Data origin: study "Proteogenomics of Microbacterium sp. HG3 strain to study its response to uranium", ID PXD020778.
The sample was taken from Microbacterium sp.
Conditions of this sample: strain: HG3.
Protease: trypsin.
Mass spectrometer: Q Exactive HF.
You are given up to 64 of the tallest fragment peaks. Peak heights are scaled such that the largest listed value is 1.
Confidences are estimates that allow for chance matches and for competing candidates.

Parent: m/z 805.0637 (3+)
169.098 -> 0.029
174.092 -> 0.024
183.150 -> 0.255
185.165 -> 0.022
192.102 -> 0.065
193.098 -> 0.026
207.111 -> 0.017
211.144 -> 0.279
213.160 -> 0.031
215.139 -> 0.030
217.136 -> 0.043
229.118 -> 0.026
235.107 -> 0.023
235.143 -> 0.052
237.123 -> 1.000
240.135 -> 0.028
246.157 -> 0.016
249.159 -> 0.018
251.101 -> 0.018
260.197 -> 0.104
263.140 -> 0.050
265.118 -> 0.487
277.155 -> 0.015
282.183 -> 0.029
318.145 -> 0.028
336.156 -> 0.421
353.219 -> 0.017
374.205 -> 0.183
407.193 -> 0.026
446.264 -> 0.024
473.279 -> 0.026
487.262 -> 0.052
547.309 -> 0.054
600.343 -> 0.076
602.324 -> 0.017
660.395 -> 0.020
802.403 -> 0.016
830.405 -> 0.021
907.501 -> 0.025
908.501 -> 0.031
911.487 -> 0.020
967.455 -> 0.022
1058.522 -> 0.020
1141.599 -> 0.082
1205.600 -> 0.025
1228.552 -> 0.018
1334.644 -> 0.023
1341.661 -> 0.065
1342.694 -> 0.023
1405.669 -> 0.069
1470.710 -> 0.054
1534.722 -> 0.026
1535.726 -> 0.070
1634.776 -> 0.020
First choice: TYAAPLYVEAEFM[+15.9949]NHLTGEIK
Conf.: near certain, 99%
Alternative assignments: none found
Mods: oxidation on M13 | Monoisotopic mass: 2412.1671 Da | Precursor mass error: +0.9 ppm | Bonds covered: 13 of 20 | Observed mass: 2412.169 Da
Annotated peaks:
m/z 237.123: a2
m/z 265.118: b2
m/z 336.156: b3
m/z 211.144: PL internal
m/z 183.150: PL-CO internal
m/z 374.205: PLY internal
m/z 260.197: y2
m/z 1141.599: y10-CH4SO
m/z 1405.669: y12
m/z 547.309: y5
m/z 235.143: YV-CO internal
m/z 263.140: YV internal
m/z 215.139: LT internal
m/z 169.098: AP internal
m/z 282.183: APL internal
m/z 318.145: b3-H2O
m/z 240.135: AAP internal
m/z 229.118: VE internal
m/z 1534.722: y13
m/z 473.279: PLYV internal
m/z 407.193: b4
m/z 1205.600: y10
m/z 446.264: y4
m/z 1334.644: y11
m/z 235.107: YA internal
m/z 660.395: y6
m/z 1058.522: y9
m/z 911.487: y8
m/z 249.159: LY-CO internal
m/z 207.111: YA-CO internal
m/z 353.219: AAPL internal
m/z 277.155: LY internal